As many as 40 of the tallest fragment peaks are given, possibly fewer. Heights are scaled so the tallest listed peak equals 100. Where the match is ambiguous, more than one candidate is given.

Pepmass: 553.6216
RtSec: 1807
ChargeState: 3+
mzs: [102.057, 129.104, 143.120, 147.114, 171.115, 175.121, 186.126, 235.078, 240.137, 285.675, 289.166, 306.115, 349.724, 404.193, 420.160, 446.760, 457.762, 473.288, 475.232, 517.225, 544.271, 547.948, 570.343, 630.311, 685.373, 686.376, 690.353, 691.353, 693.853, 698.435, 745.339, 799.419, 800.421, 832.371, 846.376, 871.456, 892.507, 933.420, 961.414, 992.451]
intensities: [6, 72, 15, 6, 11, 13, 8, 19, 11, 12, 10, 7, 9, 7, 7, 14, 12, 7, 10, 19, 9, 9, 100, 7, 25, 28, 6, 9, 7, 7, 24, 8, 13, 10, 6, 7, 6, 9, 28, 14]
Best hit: RMGGDIDSEKPGQIR
Match probability: 0.99
PTMs: none; Error: +13.5 ppm; Matched intensity: 45%; Cleavages seen: 8 of 14; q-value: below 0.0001; Source protein: UDP-N-acetylglucosamine 1-carboxyvinyltransferase (murA, A0AB35FXE7); Position in protein: 342-356; Species: Leuconostoc gelidum; Precursor neutral mass: 1657.843 Da; Order taken from the database: R1-D5, G12-I14
Interpreted peaks: 175.121 -> y(1); 473.288 -> y(4); 570.343 -> y(5); 285.675 -> y(5)^2+; 698.435 -> y(6); 349.724 -> y(6)^2+; 457.762 -> y(8)^2+; 517.225 -> b(5); 630.311 -> b(6); 745.339 -> b(7); 832.371 -> b(8); 961.414 -> b(9); 933.420 -> a(9); 547.948 -> prec-NH3^3+; 102.057 -> Imm-E

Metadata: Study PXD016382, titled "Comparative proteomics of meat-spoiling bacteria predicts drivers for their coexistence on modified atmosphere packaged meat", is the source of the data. Sample conditions: material: bacterial cells; medium: meat simulation medium; time: exponential growth phase. Peptides were generated by digestion with trypsin. Tandem mass spectra were obtained on Q Exactive HF-X by means of HCD fragmentation.